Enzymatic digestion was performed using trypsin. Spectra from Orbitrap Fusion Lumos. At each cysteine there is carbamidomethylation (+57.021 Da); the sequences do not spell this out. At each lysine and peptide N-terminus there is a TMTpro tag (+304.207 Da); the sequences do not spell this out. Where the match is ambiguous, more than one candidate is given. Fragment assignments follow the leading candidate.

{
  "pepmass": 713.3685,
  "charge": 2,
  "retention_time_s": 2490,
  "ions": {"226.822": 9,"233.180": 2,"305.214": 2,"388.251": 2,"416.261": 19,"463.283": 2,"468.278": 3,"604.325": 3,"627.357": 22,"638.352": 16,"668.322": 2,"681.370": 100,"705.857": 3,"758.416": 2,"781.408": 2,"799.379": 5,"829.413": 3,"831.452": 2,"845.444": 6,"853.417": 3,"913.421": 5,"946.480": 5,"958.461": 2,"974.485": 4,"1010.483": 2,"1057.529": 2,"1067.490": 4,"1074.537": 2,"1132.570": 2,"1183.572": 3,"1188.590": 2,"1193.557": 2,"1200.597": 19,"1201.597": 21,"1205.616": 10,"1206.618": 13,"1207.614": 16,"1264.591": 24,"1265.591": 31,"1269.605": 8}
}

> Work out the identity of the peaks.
{"416.26": "y4", "627.36": "y7", "829.41": "y9", "958.46": "y10", "468.28": "b1", "799.38": "b4", "913.42": "b6", "1010.48": "b7", "1067.49": "b8", "305.21": "cleaved tag"}

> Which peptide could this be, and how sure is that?
YESDGGPGIAR
Confidence in the match: confident, 99%

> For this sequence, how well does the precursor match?
Calculated m/z 713.3683 implies an error of +0.3 ppm.

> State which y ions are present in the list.
y4, y7, y9 and y10.

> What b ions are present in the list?
b1, b4, b6, b7 and b8.

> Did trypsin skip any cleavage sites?
Zero missed sites.